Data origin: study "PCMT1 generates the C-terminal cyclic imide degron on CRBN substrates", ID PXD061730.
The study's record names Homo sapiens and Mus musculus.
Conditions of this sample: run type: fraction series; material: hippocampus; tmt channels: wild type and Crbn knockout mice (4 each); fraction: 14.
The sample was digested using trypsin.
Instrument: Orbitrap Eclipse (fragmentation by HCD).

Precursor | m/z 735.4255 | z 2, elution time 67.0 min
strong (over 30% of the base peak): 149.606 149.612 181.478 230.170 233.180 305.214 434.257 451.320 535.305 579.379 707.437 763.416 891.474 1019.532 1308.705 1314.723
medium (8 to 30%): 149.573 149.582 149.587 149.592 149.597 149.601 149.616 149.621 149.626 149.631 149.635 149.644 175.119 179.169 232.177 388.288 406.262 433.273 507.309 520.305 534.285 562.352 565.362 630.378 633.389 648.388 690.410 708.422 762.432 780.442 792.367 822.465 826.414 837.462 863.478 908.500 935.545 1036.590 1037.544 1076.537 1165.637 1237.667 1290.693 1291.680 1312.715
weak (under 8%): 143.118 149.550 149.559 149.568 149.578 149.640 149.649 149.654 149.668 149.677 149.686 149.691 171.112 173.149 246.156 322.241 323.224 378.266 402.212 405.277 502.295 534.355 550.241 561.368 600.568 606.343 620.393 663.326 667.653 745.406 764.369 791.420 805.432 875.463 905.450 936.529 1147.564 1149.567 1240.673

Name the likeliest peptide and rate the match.
[TMTpro]-ETLDQQK[TMTpro] (almost certain, 99%)

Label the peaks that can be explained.
whole tag 305.214; a1 406.262; b1 434.257; y1 451.320; a2 507.309; b2 535.305; y2-H2O 561.368; y2-NH3 562.352; y2 579.379; a3 620.393; b3-H2O 630.378; b3 648.388; y3-NH3 690.410; y3 707.437; b4-H2O 745.406; b4 763.416; y4-NH3 805.432; y4 822.465; a5 863.478; b5 891.474; y5 935.545; b6 1019.532; y6 1036.590

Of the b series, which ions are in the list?
b1, b2, b3, b4, b5 and b6.

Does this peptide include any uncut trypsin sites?
No site was missed.

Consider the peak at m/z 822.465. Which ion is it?
The peak at m/z 822.465 is y4: the last 4 residues (DQQK), charge 1+.

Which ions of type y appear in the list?
y1, y2, y3, y4, y5 and y6.